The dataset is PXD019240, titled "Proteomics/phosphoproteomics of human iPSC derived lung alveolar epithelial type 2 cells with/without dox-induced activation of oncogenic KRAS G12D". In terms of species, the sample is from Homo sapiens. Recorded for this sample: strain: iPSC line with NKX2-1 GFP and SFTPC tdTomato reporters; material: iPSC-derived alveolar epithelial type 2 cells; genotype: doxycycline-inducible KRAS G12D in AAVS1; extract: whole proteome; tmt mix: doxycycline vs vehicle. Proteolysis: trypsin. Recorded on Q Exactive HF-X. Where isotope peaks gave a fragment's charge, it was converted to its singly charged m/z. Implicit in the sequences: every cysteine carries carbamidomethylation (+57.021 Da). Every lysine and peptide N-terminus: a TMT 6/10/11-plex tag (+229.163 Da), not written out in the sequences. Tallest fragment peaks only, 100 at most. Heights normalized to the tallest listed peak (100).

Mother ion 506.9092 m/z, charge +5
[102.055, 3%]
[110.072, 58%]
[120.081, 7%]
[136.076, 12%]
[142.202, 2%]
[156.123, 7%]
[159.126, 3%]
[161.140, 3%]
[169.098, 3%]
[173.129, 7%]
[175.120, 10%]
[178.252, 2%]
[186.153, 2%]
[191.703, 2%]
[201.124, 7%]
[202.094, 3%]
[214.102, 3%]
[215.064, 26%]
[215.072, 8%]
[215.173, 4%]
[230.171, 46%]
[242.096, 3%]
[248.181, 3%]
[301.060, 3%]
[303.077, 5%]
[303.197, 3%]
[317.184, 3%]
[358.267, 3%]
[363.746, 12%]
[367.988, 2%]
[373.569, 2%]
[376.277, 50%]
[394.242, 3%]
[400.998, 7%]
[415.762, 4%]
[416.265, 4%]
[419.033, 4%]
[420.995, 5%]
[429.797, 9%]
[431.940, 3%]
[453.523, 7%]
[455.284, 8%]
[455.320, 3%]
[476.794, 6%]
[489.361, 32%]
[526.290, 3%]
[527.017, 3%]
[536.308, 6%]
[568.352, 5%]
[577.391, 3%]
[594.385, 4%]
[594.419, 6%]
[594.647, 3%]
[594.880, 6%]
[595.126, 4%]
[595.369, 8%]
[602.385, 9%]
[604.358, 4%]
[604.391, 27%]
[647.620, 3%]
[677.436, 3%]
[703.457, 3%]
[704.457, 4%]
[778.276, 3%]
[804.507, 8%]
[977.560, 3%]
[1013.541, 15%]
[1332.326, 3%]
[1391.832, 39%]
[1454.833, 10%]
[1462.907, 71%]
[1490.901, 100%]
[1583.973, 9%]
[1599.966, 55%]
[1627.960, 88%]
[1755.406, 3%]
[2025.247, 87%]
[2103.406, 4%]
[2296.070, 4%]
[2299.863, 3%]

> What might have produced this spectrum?
CKETGKVHVTVDLK
Match probability: 0.99

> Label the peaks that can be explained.
1490.901  b_7
1627.960  b_8
1462.907  a_7
110.072  imm. H
1599.966  a_8
376.277  y_1
230.171  cleaved tag
1391.832  b_6
489.361  y_2
604.391  y_3
804.507  y_5
201.124  internal VT
173.129  internal VT-CO
703.457  y_4
977.560  b_4
394.242  y_5-NH3^2
358.267  y_1-H2O
102.055  imm. E

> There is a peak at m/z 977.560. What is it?
m/z: 977.560 | Ion: b_4 | Description: the first 4 residues (CKET), charge 1+

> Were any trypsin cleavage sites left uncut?
Yes: after K2 and K6 (2 in all).

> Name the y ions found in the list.
y1, y2, y3, y4 and y5.

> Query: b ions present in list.
b4, b6, b7 and b8.